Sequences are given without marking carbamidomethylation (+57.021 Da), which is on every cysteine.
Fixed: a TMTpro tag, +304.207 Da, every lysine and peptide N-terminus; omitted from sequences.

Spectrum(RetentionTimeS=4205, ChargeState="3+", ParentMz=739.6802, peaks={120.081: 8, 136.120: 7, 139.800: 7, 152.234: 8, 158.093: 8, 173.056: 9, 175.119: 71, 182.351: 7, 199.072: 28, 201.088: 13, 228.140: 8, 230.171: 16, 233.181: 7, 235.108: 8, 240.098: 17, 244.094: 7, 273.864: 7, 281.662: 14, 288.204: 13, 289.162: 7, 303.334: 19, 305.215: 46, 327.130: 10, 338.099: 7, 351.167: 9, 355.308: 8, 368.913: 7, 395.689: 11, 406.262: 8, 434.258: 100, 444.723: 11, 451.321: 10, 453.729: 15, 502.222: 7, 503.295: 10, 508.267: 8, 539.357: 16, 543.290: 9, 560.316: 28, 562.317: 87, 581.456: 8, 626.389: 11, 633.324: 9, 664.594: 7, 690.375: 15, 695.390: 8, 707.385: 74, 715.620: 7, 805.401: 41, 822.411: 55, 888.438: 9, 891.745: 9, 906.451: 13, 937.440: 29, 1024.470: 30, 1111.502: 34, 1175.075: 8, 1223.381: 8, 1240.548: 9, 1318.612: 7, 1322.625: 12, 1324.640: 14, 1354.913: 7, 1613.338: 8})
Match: EQQDTAESSDDFGSQLR
How sure: 99%
Modifications: only the fixed ones; Molecular formula: C84[13C]7H142N24[15N]2O38; Calculated mass: 2216.0154 Da; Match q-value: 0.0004; From protein: Protein bassoon (Bsn, O88778); Position in protein: 792-808; Taxon: Rattus norvegicus; Observed mass: 2216.019 Da
Matched peaks: 434.258 b1, 562.317 b2, 707.385 y6, 175.119 y1, 822.411 y7, 305.215 intact tag, 805.401 b4, 1111.502 y10, 1024.470 y9, 937.440 y8, 560.316 y5, 690.375 b3, 201.088 internal AE, 906.451 b5, 288.204 y2, 503.295 y4, 1240.548 y11, 888.438 b5-H2O, 543.290 y5-NH3, 158.093 y1-NH3, 406.262 a1, 120.081 immonium F, 244.094 internal QD

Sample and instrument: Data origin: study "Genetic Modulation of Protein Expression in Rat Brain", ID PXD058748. The analysed material came from Rattus norvegicus. Sample conditions: material: whole brain. Proteolysis was carried out with trypsin. Recorded with HCD fragmentation (instrument: Orbitrap Fusion).